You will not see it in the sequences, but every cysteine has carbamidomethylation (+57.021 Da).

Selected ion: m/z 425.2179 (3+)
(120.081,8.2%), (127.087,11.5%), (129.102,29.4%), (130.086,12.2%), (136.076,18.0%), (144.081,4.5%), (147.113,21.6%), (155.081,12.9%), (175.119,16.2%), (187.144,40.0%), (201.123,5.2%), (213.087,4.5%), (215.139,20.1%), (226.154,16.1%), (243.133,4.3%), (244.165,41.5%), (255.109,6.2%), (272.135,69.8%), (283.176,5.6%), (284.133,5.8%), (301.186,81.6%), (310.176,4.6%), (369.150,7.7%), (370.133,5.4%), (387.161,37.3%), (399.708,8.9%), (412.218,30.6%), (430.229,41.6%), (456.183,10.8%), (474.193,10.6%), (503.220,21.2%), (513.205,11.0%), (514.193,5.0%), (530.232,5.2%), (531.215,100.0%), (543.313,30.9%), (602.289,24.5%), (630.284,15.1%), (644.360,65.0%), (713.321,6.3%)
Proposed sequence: RDN(deam)SGVTLEGPK
Confidence: very high, 99%
PTMs: deamidation on N3
Chemical formula: C52H88N16O21
Theoretical neutral mass: 1272.6310 Da
Precursor error: +0.7 ppm
Matched intensity: 91%
Backbone bonds with an ion: 10 of 11
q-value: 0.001
Residues whose order the peaks leave open: R1-D2
Fragment ions: 127.087 -> GP-CO internal, 129.102 -> y1-H2O, 130.086 -> y1-NH3, 147.113 -> y1, 155.081 -> GP internal, 187.144 -> TL-CO internal, 201.123 -> VT internal, 215.139 -> TL internal, 226.154 -> y2-H2O, 243.133 -> LE internal, 244.165 -> y2, 255.109 -> b2-NH3, 272.135 -> b2, 283.176 -> y3-H2O, 301.186 -> y3, 369.150 -> b3-H2O, 370.133 -> b3-NH3, 387.161 -> b3, 412.218 -> y4-H2O, 430.229 -> y4, 456.183 -> b4-H2O, 474.193 -> b4, 503.220 -> a5, 513.205 -> b5-H2O, 514.193 -> b5-NH3, 531.215 -> b5, 543.313 -> y5, 602.289 -> a6, 630.284 -> b6, 644.360 -> y6, 713.321 -> b7-H2O

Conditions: organism=Arabidopsis thaliana. Recorded for this sample: material: recombinant GST-RCD1 protein; treatment: in vitro kinase assay with GST-PPK3; extract: TiO2 phosphopeptide enrichment. Protease: trypsin. MS instrument: Q Exactive HF | fragmentation: HCD.